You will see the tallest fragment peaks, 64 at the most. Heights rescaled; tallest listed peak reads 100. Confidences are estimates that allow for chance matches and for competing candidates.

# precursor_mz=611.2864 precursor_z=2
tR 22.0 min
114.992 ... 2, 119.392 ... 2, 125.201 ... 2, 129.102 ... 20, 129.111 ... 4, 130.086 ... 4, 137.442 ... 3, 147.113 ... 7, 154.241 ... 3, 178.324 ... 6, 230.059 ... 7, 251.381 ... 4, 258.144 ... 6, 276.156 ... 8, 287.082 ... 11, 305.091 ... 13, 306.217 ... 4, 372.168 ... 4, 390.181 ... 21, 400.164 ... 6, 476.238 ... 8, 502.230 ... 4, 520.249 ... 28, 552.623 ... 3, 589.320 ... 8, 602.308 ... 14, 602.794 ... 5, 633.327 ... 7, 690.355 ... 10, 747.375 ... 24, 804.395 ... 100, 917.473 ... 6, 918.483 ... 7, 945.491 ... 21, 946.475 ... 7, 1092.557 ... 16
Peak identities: 520.249 (y6); 633.327 (y7 +I); 690.355 (y8 +G); 747.375 (y9 +G); 804.395 (y10 +G); 917.473 (y11 +I); 305.091 (b4); 502.230 (y6-H2O); 230.059 (b3-H2O); 287.082 (b4-H2O); 400.164 (b5-H2O)
Rank 1: GSCGIGGGIGGGSSR
Estimated confidence: strong
Matched intensity: 53%
Cleavages seen: 6 of 14
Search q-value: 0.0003
Measured neutral mass: 1220.558 Da

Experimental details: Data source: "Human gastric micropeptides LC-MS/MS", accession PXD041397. The specimen is from Homo sapiens. Tissue powder lysed in urea/thiourea buffer, ultrafiltration (3-10 kDa and <3 kDa fractions), trypsin digestion, C18 nanoLC, Orbitrap data-dependent MS/MS. The protease here was trypsin. Instrument: Orbitrap Fusion Lumos.